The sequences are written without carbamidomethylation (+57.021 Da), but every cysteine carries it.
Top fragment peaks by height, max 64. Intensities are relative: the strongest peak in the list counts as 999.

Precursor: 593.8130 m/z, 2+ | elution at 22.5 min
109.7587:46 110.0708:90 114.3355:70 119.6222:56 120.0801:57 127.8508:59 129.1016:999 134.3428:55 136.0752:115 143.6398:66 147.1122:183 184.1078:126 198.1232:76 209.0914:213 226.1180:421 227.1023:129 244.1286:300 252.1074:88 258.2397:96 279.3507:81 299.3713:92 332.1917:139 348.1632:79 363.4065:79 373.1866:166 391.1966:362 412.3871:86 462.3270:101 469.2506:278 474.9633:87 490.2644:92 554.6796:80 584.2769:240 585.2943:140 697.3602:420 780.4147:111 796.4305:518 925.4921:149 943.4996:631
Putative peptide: DKFVLN[Deamidated]HNAK
Chance of being right: 99%
Modified residues: deamidation on N6; Formula: C53H83N15O16; Monoisotopic mass: 1185.6142 Da; Precursor error: -2.3 ppm; Explained intensity: 73%; Cleavages seen: 7 of 9; From protein: Metallophosphoesterase (Fjoh_4929, A5FA43)
Peak identities:
immonium H	110.07
immonium F	120.08
y1-H2O	129.10
y1	147.11
b2-H2O	226.12
b2-NH3	227.10
b2	244.13
HN internal	252.11
y3	332.19
b3-H2O	373.19
b3	391.20
y4	469.25
b4	490.26
y5	584.28
prec-NH3²⁺	585.29
y6	697.36
y7	796.43
y8	943.50

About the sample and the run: Species: Flavobacterium johnsoniae UW101. The sample: strain: UW101; extract: SDS-PAGE gel bands, trypsin digest. The protein sample was treated with trypsin for digestion. Analysis was carried out on Orbitrap Fusion Lumos.